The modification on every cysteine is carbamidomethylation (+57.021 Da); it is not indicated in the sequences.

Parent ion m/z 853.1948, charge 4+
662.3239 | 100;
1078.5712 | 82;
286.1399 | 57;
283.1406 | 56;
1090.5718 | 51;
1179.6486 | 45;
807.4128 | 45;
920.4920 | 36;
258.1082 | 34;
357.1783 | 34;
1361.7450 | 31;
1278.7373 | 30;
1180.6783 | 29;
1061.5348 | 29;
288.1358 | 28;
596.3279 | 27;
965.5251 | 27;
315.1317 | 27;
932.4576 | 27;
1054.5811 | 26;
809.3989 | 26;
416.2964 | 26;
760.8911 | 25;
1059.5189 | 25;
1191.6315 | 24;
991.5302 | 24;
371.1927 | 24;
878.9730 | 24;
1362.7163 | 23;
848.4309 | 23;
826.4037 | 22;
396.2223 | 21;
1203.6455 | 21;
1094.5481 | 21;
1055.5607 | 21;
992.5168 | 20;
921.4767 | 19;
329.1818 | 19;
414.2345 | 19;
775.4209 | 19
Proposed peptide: KVADALTNAVAHVDDM[+15.9949]PNALSALSDLHAHKLR, very low; KVADALTNAVAHVDDMPNALSALSDLH[+15.9949]AHKLR, very low; KVADALTNAVAHVDDMPNALSALSDLHAH[+15.9949]KLR, very low
The doubt is over which residue is modified.
Interpreted peaks for the leading candidate:
b4-H2O 396.2223
b4 414.2345
y3 416.2964
b12++ 596.3279
b15++ 760.8911
b10-H2O 965.5251
b11 1054.5811
y30+++ 1061.5348
y31+++ 1094.5481
b12 1191.6315

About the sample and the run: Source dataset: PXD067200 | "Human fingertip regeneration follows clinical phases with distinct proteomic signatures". Source organism: Homo sapiens. Experimental condition: material: wound fluid; clinical group: fingertip amputation wound; treatment: silicone finger cap. Proteins were proteolysed with trypsin. The instrument in this experiment was Q Exactive HF.